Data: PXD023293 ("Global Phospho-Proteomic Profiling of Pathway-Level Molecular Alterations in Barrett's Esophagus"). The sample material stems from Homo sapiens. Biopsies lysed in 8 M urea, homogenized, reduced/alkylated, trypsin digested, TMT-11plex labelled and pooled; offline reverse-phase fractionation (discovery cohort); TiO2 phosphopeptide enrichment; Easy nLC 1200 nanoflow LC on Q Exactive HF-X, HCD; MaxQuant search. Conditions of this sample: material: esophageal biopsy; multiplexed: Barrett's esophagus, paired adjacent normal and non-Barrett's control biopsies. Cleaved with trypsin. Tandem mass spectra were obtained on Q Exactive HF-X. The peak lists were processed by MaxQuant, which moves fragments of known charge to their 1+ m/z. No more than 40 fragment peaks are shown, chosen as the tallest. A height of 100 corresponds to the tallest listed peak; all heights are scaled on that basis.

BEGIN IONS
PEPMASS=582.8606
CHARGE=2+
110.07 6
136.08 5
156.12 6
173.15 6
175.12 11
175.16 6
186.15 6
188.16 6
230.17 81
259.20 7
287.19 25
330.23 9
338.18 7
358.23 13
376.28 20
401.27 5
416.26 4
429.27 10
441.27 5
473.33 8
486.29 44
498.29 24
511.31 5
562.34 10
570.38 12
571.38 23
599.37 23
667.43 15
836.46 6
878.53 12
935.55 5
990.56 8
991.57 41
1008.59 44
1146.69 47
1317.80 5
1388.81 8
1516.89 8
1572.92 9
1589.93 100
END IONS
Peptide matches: {"[+229.1629]-GPGGPPPK[+229.1629]": 0.99}
Elemental formula: C48[13C]8H91N11[15N]2O13
Calculated mass: 1163.7068 Da
Matched intensity: 30%
Cleavages seen: 6 of 7
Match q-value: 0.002
Source protein: Gastrokine-1 (GKN1, Q9NS71)
Protein positions: 110-117
Neutral mass: 1163.707 Da
Residues the ladder does not order: P2-G3
Assignments:
  376.28 y1
  473.33 y2
  570.38 y3
  667.43 y4
  878.53 y7
  287.19 b1
  441.27 b3
  498.29 b4
  259.20 a1
  230.17 whole tag